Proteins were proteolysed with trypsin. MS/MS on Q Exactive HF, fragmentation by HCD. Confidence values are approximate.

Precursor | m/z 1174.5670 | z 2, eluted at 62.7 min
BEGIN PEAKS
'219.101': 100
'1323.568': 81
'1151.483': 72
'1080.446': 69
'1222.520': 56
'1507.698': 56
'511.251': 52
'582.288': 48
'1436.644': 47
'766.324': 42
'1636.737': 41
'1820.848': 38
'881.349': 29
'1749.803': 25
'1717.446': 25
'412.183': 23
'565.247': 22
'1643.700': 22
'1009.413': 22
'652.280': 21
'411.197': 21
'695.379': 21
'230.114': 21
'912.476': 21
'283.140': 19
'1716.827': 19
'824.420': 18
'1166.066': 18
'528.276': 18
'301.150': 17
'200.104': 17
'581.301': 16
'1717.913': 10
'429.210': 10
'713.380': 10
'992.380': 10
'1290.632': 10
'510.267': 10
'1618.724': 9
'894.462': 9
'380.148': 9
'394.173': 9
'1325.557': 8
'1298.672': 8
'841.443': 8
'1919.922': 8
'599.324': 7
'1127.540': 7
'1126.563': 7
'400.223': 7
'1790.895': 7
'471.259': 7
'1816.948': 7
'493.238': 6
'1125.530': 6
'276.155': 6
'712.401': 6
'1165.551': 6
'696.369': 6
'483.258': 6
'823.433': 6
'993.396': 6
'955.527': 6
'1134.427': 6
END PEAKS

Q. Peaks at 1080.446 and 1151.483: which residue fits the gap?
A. A residue mass of 71.037, that of alanine (A), matches the observed gap of 71.037.

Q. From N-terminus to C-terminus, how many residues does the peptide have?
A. 23 amino acid residues.

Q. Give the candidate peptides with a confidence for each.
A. QATQVALEALTAAAQDNSSSDEK
How sure: firm

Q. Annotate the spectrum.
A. y13 1323.57, y11 1151.48, y10 1080.45, y12 1222.52, y15 1507.70, b5-NH3 511.25, b6-NH3 582.29, y14 1436.64, y7 766.32, y16 1636.74, y18 1820.85, y8 881.35, y17 1749.80, b4-NH3 412.18, y5 565.25, y9 1009.41, y6 652.28, b4-H2O 411.20, b7-NH3 695.38, int(TQ) 230.11, b9 912.48, b3-H2O 283.14, b8-NH3 824.42, b5 528.28, b3 301.15, b2 200.10, b6-H2O 581.30, b4 429.21, y9-NH3 992.38, b5-H2O 510.27, y16-H2O 1618.72, b9-H2O 894.46, b8 841.44, y19 1919.92, int(ATQV) 400.22, y2 276.16, b7 712.40, precursor-H2O++ 1165.55, b8-H2O 823.43